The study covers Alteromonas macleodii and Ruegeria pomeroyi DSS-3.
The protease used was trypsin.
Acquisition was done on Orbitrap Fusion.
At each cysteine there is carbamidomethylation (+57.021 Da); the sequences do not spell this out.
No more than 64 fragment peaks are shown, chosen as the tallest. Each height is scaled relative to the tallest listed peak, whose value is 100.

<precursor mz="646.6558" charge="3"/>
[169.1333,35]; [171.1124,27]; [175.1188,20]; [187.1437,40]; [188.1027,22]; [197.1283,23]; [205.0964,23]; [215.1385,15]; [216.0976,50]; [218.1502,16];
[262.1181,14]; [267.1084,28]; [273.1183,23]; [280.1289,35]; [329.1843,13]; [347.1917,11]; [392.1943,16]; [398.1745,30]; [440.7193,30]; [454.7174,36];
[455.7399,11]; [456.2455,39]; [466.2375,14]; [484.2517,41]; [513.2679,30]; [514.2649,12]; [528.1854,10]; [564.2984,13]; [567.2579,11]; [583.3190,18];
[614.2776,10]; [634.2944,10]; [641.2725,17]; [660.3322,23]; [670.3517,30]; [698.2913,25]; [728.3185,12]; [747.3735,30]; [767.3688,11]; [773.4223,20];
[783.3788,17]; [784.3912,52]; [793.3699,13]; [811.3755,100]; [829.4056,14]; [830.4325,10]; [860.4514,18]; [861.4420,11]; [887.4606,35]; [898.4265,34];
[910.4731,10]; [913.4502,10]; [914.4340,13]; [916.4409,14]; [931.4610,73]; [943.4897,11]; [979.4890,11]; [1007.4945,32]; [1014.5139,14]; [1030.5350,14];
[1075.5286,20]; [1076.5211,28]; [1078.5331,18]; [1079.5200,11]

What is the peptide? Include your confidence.
GGM[Oxidation]EHLGLPVFNSVHEAK
Reliability: secure

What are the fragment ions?
218.1502: y2+ | 347.1917: y3+ | 484.2517: y4+ | 583.3190: y5+ | 670.3517: y6+ | 784.3912: y7+ | 931.4610: y8+ | 466.2375: y8++ | 1030.5350: y9+ | 564.2984: y10++ | 528.1854: b5+ | 641.2725: b6+ | 698.2913: b7+ | 811.3755: b8+ | 454.7174: b9++ | 1007.4945: b10+ | 329.1843: y3-H2O+ | 767.3688: y7-NH3+ | 913.4502: y8-H2O+ | 914.4340: y8-NH3+ | 830.4325: y15-NH3++ | 634.2944: b7-CH4SO+ | 747.3735: b8-CH4SO+ | 793.3699: b8-H2O+ | 783.3788: a8+

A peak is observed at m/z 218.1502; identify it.
m/z 218.1502 = y2+; the last 2 residues (AK), charge 1+.

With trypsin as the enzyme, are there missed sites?
None.

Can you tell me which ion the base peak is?
That's b8+ at m/z 811.3755, in other words the first 8 residues (GGMEHLGL), charge 1+.